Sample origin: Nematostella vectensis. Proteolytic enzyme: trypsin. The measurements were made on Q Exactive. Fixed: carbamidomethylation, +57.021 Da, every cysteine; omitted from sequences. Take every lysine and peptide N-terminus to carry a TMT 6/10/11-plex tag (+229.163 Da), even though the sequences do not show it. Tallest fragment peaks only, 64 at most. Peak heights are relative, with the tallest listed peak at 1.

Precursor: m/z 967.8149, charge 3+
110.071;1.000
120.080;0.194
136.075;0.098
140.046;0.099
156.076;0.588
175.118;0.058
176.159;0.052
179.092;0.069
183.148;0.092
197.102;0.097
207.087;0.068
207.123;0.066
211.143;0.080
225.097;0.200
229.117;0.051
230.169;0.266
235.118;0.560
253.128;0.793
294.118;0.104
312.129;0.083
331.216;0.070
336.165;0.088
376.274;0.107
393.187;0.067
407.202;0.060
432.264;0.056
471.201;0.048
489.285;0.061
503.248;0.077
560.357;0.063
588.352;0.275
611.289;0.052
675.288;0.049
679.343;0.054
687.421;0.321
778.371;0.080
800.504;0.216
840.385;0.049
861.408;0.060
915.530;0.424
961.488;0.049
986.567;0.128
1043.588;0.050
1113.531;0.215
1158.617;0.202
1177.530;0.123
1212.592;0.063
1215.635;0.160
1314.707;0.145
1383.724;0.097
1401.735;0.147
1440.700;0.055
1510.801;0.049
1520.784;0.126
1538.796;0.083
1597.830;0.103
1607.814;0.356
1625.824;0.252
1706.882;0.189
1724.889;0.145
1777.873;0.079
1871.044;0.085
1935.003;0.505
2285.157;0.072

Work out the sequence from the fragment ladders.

Charge 3+ and m/z 967.8149 put the neutral mass of the precursor at 2900.423 Da.

Take water plus a proton (19.018) as the start and read the y series from the C-terminus:
y1 156.076: +137.058 = H
y2 253.128: +97.052 = P
y4 471.201: +218.073 = a gap consistent with A + M(+15.99), or M + S
y6 675.288: +204.087 = a gap consistent with F + G
y? 1177.530: +502.242 = a gap, left open
The gap from the last y ion to the whole peptide (MH+) is 1723.90, which corresponds to a gap, left open

Stepping through the b ions from the N-terminus, beginning from a proton (1.007):
b1 331.216: +330.209 = T with the terminal +229.16
b2 432.264: +101.048 = T
b3 489.285: +57.021 = G
b4 588.352: +99.067 = V
b5 687.421: +99.069 = V
b6 800.504: +113.083 = L/I
b7 915.530: +115.026 = D
b8 986.567: +71.037 = A
b9 1043.588: +57.021 = G
b10 1158.617: +115.029 = D
b11 1215.635: +57.018 = G
b12 1314.707: +99.072 = V
b13 1401.735: +87.028 = S
b14 1538.796: +137.061 = H
b15 1625.824: +87.028 = S
b16 1724.889: +99.065 = V

Putting the steps together: TTGVVLDAGDGVSHSV[502.242 Da][204.087 Da][218.073 Da]PH. This is not a full sequence. L stands for leucine or isoleucine, which have the same mass.

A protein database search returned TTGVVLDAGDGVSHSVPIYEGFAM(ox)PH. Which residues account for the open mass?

502.242 Da is PIYE, whose residues add up to 502.243.
204.087 Da is GF, whose residues add up to 204.090.
218.073 Da is AM(ox), whose residues add up to 218.073.
Its calculated mass is 2900.422 Da, and the precursor gives 2900.423.

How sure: very strong, 99%
Peak identities: y1 = 156.08; y2 = 253.13; y4 = 471.20; y6 = 675.29; y10 = 1177.53; b1 = 331.22; b2 = 432.26; b3 = 489.29; b4 = 588.35; b5 = 687.42; b6 = 800.50; b7 = 915.53; b8 = 986.57; b9 = 1043.59; b10 = 1158.62; b11 = 1215.64; b12 = 1314.71; b13 = 1401.74; b14 = 1538.80; b15 = 1625.82; b16 = 1724.89; y2-H2O = 235.12; y3-CH4SO = 336.17; y4-CH4SO = 407.20; y6-CH4SO = 611.29; y10-CH4SO = 1113.53; y11-CH4SO = 1212.59; b13-H2O = 1383.72; b14-H2O = 1520.78; b15-H2O = 1607.81; b16-H2O = 1706.88; a4 = 560.36; a14 = 1510.80; a15 = 1597.83; int PI-CO = 183.15; int SH-CO = 197.10; int SH-H2O = 207.09; int PI = 211.14; int SH = 225.10; int LD = 229.12; int SHS-H2O = 294.12; int SHS = 312.13; int PIYE = 503.25; H immonium = 110.07; F immonium = 120.08; Y immonium = 136.08; cleaved tag = 230.17